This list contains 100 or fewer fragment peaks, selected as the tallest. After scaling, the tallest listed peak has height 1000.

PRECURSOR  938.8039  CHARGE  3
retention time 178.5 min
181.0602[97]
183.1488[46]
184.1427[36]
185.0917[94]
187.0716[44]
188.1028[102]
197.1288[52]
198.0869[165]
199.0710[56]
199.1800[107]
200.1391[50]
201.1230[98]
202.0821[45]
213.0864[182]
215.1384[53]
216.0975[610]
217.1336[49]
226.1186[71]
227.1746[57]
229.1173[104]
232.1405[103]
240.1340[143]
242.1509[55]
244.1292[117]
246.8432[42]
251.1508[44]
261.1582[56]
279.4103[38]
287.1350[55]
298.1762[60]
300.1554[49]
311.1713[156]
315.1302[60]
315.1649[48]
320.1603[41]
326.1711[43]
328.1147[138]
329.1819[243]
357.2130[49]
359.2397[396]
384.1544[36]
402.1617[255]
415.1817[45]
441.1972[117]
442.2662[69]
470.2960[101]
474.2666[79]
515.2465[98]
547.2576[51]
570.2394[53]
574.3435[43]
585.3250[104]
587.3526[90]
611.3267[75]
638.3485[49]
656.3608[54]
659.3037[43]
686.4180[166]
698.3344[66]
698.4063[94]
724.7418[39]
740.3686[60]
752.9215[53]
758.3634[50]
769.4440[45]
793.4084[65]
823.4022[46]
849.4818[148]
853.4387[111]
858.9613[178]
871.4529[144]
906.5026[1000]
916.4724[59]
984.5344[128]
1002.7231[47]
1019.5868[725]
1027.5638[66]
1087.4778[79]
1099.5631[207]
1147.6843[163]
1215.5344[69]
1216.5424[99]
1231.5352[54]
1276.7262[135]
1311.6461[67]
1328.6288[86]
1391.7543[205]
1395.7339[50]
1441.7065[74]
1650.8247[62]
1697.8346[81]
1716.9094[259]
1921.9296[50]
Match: NTIIIM(ox)TSNIGAQLIQSEMEHLEGR (90%)
PTMs: oxidation on M6
Formula: C118H200N34O41S2
Monoisotopic mass: 2813.4052 Da
Mass error: -5.4 ppm
Share of listed intensity explained: 23%
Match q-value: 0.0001
Source protein: Probable chaperone protein ClpB 1 (clpB1, Q8KG79)
Protein positions: 284-308
Protein's organism: Chlorobaculum tepidum
Observed mass: 2813.390 Da
Fragment matches:
b2: 216.0975
b3: 329.1819
b2-H2O: 198.0869
b3-H2O: 311.1713
y2: 232.1405
a2: 188.1028
y10+i: 1216.5424
y11: 1328.6288
y15: 1697.8346
y4: 474.2666
y9: 1087.4778
y5: 611.3267
y12: 1441.7065
b4: 442.2662
y10: 1215.5344
b24-H2O(2+): 1311.6461
y6: 740.3686
b2-NH3: 199.0710
internal IGA: 242.1509
internal LEG: 300.1554
internal SNI: 315.1649

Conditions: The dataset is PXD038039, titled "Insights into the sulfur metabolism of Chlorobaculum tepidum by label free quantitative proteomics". Sampled organism(s): Chlorobaculum tepidum TLS. Experimental condition: material: whole cell lysate; time: 20 hours post incubation. The enzyme used for digestion was trypsin. Fragmentation type: HCD.